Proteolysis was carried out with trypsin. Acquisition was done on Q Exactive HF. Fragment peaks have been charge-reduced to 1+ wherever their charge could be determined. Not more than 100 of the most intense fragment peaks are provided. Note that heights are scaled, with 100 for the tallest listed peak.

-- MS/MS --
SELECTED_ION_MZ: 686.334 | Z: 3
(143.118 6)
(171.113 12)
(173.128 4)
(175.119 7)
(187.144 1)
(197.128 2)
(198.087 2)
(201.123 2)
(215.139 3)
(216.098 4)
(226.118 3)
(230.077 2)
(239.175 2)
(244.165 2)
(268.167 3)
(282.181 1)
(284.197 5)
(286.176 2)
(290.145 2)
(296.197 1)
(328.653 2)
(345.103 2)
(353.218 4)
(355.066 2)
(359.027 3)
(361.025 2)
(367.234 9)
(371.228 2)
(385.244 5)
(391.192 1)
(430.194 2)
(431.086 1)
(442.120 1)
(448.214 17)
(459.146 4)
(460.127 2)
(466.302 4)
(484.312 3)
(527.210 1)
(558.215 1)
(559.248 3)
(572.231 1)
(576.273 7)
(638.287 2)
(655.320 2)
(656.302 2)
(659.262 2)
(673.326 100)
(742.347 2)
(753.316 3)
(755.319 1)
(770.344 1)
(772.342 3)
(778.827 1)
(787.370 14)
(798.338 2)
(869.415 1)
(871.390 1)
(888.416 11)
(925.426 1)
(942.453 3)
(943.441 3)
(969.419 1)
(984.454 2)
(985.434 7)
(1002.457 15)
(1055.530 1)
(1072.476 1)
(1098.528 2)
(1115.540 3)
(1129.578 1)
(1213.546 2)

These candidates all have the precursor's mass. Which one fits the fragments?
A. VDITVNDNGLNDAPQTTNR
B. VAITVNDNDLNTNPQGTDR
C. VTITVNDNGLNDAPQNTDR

Answer: B
The b and y ions that match come to 2 for A, 16 for B and 5 for C.

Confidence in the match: 0.99
Peak identities: a2 (143.118), b2 (171.113), int. TV-CO (173.128), y1 (175.119), int. IT-CO (187.144), int. IT-H2O (197.128), int. TV (201.123), int. IT (215.139), y4-NH3^2+ (216.098), int. PQ (226.118), int. ND (230.077), int. AIT-H2O (268.167), b3 (284.197), int. AIT (286.176), y2 (290.145), y6-NH3^2+ (328.653), int. DND (345.103), b4-H2O (367.234), b4 (385.244), y3 (391.192), int. TVND (430.194), y4 (448.214), int. NDND (459.146), b5-H2O (466.302), b5 (484.312), y5-NH3 (559.248), y5 (576.273), y6-H2O (655.320), y6-NH3 (656.302), y6 (673.326), y7-NH3 (770.344), y14-NH3^2+ (778.827), y7 (787.370), y8-NH3 (871.390), y8 (888.416), b9-NH3 (925.426), b9 (942.453), y9-H2O (984.454), y9-NH3 (985.434), y9 (1002.457), b10 (1055.530), y10 (1115.540), y11-NH3 (1213.546)